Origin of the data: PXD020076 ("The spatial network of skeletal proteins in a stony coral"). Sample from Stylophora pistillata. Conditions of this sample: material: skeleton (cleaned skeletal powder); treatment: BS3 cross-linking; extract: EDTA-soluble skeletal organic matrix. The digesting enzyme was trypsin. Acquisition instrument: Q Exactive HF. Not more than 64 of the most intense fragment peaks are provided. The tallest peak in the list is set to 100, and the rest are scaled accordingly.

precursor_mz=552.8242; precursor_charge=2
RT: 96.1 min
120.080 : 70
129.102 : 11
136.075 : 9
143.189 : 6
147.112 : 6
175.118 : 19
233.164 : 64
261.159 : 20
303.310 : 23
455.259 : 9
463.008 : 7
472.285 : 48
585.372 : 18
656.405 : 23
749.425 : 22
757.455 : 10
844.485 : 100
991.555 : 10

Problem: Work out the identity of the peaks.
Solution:
y1	175.118
y4	472.285
y5	585.372
y6	656.405
y7	757.455
y8	844.485
y9	991.555
b2	261.159
y4-NH3	455.259
a2	233.164
F immonium	120.080

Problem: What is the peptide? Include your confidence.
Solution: IFSTALPISR
Probability correct: 99%

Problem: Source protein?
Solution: Uncharacterized protein (AWC38_SpisGene20304, A0A2B4RGG3), residues 769 to 778.

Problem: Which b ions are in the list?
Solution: b2.